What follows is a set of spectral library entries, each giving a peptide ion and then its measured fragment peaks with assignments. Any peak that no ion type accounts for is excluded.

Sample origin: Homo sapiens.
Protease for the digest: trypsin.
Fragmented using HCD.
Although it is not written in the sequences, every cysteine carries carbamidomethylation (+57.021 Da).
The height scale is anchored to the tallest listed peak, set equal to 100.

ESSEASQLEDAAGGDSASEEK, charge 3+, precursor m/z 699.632
* 159.077 / 5 int. AS
* 187.072 / 5 int. DA
* 199.072 / 10 b2-18
* 216.099 / 5 int. SQ
* 217.083 / 9 b2
* 227.067 / 5 int. ED-18
* 243.135 / 5 int. LE
* 245.078 / 9 int. ED
* 258.146 / 4 y2-18
* 276.156 / 7 y2
* 286.104 / 5 b3-18
* 288.119 / 7 int. SEA
* 316.114 / 4 int. EDA
* 358.162 / 10 int. LED
* 415.147 / 9 b4-18
* 492.232 / 15 y4
* 504.196 / 9 b5
* 563.271 / 8 y5
* 650.301 / 19 y6
* 701.275 / 9 b7-18
* 719.287 / 11 b7
* 765.328 / 11 y7
* 814.360 / 10 b8-18
* 822.349 / 30 y8
* 832.370 / 10 b8
* 861.361 / 5 y9-18
* 879.372 / 100 y9
* 950.410 / 37 y10
* 1021.448 / 9 y11
* 1076.443 / 11 b10
* 1136.474 / 13 y12
Posterior probability: 99%